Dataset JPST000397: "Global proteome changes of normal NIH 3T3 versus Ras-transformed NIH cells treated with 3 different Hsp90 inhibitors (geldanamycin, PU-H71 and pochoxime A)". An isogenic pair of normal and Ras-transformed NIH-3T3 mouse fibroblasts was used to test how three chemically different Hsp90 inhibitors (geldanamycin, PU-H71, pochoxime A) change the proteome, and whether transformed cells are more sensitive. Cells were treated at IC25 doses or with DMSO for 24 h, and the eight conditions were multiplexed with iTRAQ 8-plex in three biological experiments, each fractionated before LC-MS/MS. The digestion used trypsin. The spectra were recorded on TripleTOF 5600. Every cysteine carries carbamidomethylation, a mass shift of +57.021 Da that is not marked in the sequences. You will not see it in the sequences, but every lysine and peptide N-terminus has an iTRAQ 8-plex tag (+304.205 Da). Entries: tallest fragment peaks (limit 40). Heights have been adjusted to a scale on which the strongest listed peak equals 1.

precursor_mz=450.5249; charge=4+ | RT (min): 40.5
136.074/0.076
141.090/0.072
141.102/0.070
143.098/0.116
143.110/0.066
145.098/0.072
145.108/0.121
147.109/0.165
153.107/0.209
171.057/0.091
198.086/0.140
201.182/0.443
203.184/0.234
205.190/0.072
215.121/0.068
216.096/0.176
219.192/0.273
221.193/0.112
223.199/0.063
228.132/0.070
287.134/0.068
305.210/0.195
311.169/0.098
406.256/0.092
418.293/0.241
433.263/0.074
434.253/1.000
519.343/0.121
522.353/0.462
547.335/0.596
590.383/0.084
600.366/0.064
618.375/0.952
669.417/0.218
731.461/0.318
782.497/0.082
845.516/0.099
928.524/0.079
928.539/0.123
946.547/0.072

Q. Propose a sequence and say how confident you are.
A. ELALNTALFAK
Confidence in the match: 99%
Alternative assignments: none

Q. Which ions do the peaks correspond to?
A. int NT-H2O = 198.086, int NT = 216.096, int LN = 228.132, int NTA = 287.134, whole tag = 305.210, a1 = 406.256, b1 = 434.253, a2 = 519.343, y2 = 522.353, b2 = 547.335, a3 = 590.383, b3-H2O = 600.366, b3 = 618.375, y3 = 669.417, b4 = 731.461, y4 = 782.497, b6-H2O = 928.539, b6 = 946.547

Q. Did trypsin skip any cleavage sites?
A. No missed sites.

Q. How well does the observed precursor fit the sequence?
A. Error in ppm: -6.0 (calculated m/z 450.5276).

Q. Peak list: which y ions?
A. y2, y3 and y4.